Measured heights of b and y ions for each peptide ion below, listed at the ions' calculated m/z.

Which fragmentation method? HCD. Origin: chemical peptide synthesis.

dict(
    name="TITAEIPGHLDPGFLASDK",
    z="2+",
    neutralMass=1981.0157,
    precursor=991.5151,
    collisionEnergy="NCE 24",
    MZ=np.array([147.113,215.139,262.140,316.187,349.172,387.224,420.209,516.266,533.293,600.306,628.817,629.350,677.344,680.361,725.372,726.403,733.886,737.383,781.914,783.425,798.407,817.433,833.925,834.436,884.449,918.462,920.484,949.463,1033.568,1062.547,1148.595,1199.605,1256.627,1353.680,1449.737,1466.764,1562.821,1595.806,1633.858,1666.844,1767.891,1835.917]),
    y=np.array([32,60,30,47,82,52,87,465,49,7,4,236,250,14,10,14,139,10,7,10,28,11,58,866,164,11,61,87,61,78,417,36,43,999,29,54,30,24,24,12,14,11]),
    label=["y1","b2","y2","b3","y3","b4","y4","b5","y5","y11^2","y12^2","b6","y13^2","y6","b14^2","b7","y14^2","y7","b15^2","b8","y15^2","b16^2","y16^2","y8","y17^2","b18^2","b9","y9","b10","y10","b11","y11","y12","y13","b14","y14","b15","y15","b16","y16","y17","b18"]
)

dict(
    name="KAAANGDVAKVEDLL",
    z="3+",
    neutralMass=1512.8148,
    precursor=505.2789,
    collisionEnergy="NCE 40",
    MZ=np.array([132.102,200.139,245.186,271.176,342.214,456.257,463.756,489.255,513.278,513.291,577.812,628.305,635.325,716.419,727.373,787.456,798.410,926.505]),
    y=np.array([999,197,61,107,149,38,26,17,137,137,116,367,79,20,219,27,381,74]),
    label=["y1","b2","y2","b3","b4","b5","b10^2","y4","b6","b11^2","b12^2","b7","b13^2","y6","b8","y7","b9","b10"]
)

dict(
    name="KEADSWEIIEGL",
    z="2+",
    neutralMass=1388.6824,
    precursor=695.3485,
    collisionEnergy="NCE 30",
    MZ=np.array([132.102,258.145,629.801,1132.552,1261.595]),
    y=np.array([42,187,330,999,714]),
    label=["y1","b2","b11^2","y10","y11"]
)

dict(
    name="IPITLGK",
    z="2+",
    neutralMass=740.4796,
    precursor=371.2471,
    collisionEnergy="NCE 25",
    MZ=np.array([147.113,204.134,211.144,266.179,314.705,317.218,324.228,418.266,425.276,531.350,538.360,595.381,628.403]),
    y=np.array([14,35,74,2,999,40,2,159,19,157,1,1,498]),
    label=["y1","y2","b2","y5^2","y6^2","y3","b3","y4","b4","y5","b5","b6","y6"]
)

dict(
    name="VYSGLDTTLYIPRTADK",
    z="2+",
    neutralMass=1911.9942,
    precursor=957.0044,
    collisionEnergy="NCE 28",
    MZ=np.array([147.113,262.140,263.139,333.177,350.171,407.193,434.225,520.277,590.326,635.304,639.856,687.378,697.370,736.351,753.912,782.422,800.462,825.938,826.438,837.399,907.470,950.483,963.526,1076.610,1113.546,1177.658,1226.630,1278.705,1393.732,1506.816,1563.838,1650.870,1651.869,1766.896]),
    y=np.array([52,58,160,12,71,49,33,57,43,90,35,999,43,36,25,85,392,336,301,37,141,73,578,316,63,310,50,278,360,51,75,144,145,20]),
    label=["y1","y2","b2","y3","b3","b4","y4","b5","y5","b6","y11^2","y6","y12^2","b7","y13^2","y14^2","y7","y15^2","b15^2","b8","y16^2","b9","y8","y9","b10","y10","b11","y11","y12","y13","y14","y15","b15","b16"]
)

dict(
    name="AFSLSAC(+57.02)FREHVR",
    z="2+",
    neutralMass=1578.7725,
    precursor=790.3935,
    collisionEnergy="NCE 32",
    MZ=np.array([175.119,219.113,274.187,306.145,411.246,419.229,540.289,581.283,653.803,681.341,703.338,1003.489,1040.498,1169.541,1306.600,1361.674,1405.668]),
    y=np.array([999,280,130,398,356,64,175,64,105,183,63,72,95,194,106,92,281]),
    label=["y1","b2","y2","b3","y3","b4","y4","y9^2","b11^2","y11^2","b12^2","y7","b9","b10","b11","y11","b12"]
)

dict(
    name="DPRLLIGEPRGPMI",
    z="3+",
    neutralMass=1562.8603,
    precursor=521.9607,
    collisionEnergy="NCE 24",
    MZ=np.array([132.102,298.182,335.689,354.724,383.235,447.756,482.272,595.356,602.844,651.370,670.370,708.440,716.890,765.462,799.413,856.435,894.504,969.519]),
    y=np.array([709,58,276,113,85,116,121,515,433,68,999,175,945,123,69,487,59,57]),
    label=["y1","b5^2","y6^2","b6^2","b7^2","b8^2","b4","b5","b11^2","b12^2","y6","b6","b13^2","b7","y7","y8","b8","y9"]
)